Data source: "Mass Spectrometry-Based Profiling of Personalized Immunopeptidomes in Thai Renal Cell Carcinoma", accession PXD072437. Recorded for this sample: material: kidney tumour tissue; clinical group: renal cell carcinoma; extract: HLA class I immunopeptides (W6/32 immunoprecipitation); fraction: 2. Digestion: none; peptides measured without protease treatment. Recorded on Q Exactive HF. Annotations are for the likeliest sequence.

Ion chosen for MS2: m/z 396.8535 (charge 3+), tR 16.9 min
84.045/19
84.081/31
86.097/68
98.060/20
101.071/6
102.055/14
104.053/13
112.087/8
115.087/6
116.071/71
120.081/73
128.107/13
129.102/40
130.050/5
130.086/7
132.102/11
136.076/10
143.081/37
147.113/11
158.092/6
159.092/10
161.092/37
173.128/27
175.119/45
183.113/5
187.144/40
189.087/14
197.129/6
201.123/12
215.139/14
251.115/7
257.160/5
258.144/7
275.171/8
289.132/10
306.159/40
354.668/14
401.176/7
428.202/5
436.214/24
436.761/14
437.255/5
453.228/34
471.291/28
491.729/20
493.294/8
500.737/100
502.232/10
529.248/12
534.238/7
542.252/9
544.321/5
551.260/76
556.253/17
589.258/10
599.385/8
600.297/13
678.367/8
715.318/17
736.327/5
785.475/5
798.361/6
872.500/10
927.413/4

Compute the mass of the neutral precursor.
With 1.00728 as the proton mass, (m/z − 1.00728) × 3 = 1187.539 Da.

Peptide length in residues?
It has 9 residues.

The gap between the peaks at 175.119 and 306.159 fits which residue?
Taking the difference yields 131.040, in agreement with methionine (M), residue mass 131.040.

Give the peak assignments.
m/z 175.119: y_1
m/z 306.159: y_2
m/z 453.228: y_3
m/z 600.297: y_4
m/z 715.318: y_5
m/z 436.214: y_6^2+
m/z 500.737: y_7^2+
m/z 551.260: y_8^2+
m/z 189.087: b_2
m/z 589.258: b_5
m/z 736.327: b_6
m/z 158.092: y_1-NH3
m/z 289.132: y_2-NH3
m/z 491.729: y_7-H2O^2+
m/z 542.252: y_8-H2O^2+
m/z 161.092: a_2
m/z 401.176: ERD internal
m/z 84.045: imm E-H2O
m/z 102.055: imm E
m/z 104.053: imm M
m/z 112.087: imm R-NH3
m/z 120.081: imm F

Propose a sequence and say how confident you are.
STERDFFMR
Confidence: very high, 99%

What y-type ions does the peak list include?
y1, y2, y3, y4, y5, y6, y7 and y8.